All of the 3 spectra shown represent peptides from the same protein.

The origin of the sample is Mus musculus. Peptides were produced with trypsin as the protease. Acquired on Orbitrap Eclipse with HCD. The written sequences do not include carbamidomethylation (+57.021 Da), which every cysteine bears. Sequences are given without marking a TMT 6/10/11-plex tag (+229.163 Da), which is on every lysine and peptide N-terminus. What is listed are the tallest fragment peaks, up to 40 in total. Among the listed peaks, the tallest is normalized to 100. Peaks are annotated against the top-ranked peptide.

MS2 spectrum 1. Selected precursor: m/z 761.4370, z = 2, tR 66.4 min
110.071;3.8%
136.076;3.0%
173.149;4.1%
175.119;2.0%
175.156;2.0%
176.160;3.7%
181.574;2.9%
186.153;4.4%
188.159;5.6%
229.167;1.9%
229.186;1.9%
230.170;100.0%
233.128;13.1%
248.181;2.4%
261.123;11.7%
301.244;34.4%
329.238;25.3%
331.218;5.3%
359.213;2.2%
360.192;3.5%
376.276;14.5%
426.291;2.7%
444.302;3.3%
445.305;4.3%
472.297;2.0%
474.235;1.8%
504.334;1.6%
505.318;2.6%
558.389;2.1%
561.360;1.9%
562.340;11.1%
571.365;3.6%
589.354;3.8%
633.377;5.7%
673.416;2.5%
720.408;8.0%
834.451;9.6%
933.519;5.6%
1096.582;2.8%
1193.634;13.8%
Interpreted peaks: 376.28 = y1 +K; 505.32 = y2 +E; 562.34 = y3 +G; 633.38 = y4 +A; 720.41 = y5 +S; 834.45 = y6 +N; 933.52 = y7 +V; 1096.58 = y8 +Y; 1193.63 = y9 +P; 329.24 = b1 +V; 426.29 = b2 +P; 589.35 = b3 +Y; 301.24 = a1; 561.36 = a3; 233.13 = int PY-CO; 261.12 = int PY; 360.19 = int PYV; 474.24 = int PYVN; 136.08 = immonium Y; 230.17 = intact tag
Proposed peptide: VPYVNSAGEK
Posterior probability: 99%

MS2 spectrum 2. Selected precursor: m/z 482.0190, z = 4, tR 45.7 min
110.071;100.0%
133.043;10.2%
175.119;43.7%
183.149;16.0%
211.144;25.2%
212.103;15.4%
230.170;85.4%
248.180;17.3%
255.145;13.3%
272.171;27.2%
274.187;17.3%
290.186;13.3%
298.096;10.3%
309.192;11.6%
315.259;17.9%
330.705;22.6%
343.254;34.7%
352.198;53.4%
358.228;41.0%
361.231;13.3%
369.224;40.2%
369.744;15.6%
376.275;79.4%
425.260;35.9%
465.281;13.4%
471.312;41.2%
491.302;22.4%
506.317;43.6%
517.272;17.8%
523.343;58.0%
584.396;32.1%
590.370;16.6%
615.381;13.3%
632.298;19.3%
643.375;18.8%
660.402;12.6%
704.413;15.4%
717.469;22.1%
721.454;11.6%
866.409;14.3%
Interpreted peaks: 175.12 = y1 +R; 274.19 = y2 +V; 517.27 = y4 +NE; 632.30 = y5 +D; 866.41 = y7 +PH; 358.23 = b1 +Q; 471.31 = b2 +L; 584.40 = b3 +L; 721.45 = b4 +H; 361.23 = b4++; 425.26 = b5++ +Q; 110.07 = immonium H; 230.17 = intact tag
Proposed peptide: QLLHQLPPHDNEVR
Posterior probability: 99%

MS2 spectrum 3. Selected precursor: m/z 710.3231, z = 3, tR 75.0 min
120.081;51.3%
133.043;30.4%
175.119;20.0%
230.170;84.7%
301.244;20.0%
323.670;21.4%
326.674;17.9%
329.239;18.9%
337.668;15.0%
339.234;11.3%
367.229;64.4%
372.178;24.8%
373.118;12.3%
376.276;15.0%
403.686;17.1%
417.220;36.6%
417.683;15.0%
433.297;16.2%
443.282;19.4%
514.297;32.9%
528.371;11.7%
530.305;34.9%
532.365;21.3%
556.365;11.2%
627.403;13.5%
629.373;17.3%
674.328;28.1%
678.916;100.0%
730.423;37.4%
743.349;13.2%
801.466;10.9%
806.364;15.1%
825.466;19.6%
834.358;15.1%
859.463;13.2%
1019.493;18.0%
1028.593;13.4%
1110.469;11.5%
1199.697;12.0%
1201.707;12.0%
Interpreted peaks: 175.12 = y1 +R; 417.22 = y4 +GGQ; 530.31 = y5 +L; 629.37 = y6 +V; 730.42 = y7 +T; 859.46 = y8 +E; 1019.49 = y9 +C; 367.23 = b1 +H; 514.30 = b2 +F; 674.33 = b3 +C; 337.67 = b3++; 834.36 = b4 +C; 417.68 = b4++; 1110.47 = b6 +FE; 339.23 = a1; 806.36 = a4; 120.08 = immonium F; 133.04 = immonium C(cam); 230.17 = intact tag
Proposed peptide: HFCCFECETVLGGQR
Posterior probability: 99%

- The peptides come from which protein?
  Prickle-like protein 2 (Prickle2, Q80Y24).

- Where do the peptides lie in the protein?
  VPYVNSAGEK (61-70), QLLHQLPPHDNEVR (75-88), HFCCFECETVLGGQR (219-233).

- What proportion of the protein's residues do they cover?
  That is 39 of 845 residues, so 5%.